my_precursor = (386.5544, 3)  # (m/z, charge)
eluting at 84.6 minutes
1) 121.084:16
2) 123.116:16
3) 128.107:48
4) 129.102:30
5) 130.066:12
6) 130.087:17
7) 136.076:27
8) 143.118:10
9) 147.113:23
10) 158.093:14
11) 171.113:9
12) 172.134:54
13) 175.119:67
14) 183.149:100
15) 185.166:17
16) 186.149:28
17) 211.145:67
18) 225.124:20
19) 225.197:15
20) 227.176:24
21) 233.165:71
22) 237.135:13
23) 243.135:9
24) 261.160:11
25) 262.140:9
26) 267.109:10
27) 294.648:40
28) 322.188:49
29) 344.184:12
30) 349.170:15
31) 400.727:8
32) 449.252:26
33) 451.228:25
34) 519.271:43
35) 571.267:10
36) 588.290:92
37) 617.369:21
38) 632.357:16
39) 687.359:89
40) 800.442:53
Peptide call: IFPLVHEFR
Match confidence: 99%
Modifications: none
Molecular formula: C57H84N14O12
Matched intensity: 61%
Cleavages seen: 7 of 8
Protein match: TATA box-binding protein-like 1 (A0A8R2GAR0)
Organism: Bombyx mori
Precursor neutral mass: 1156.641 Da
Order not fixed by the main ion series: I1-F2
Peak annotations: 183.149 -> internal PL-CO | 588.290 -> y4 | 687.359 -> y5 | 233.165 -> a2 | 211.145 -> internal PL | 175.119 -> y1 | 800.442 -> y6 | 322.188 -> y2 | 294.648 -> y4 2+ | 449.252 -> y7 2+ | 451.228 -> y3 | 158.093 -> y1-NH3 | 237.135 -> internal VH | 344.184 -> y5 2+ | 261.160 -> b2 | 267.109 -> internal HE | 571.267 -> y4-NH3 | 400.727 -> y6 2+

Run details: Sample species: Bombyx mori. Sample conditions: material: whole animal; time: egg, freshly laid (white); stage: egg. Protease: trypsin. Tandem mass spectra were obtained on Orbitrap Exploris 480 by means of HCD fragmentation.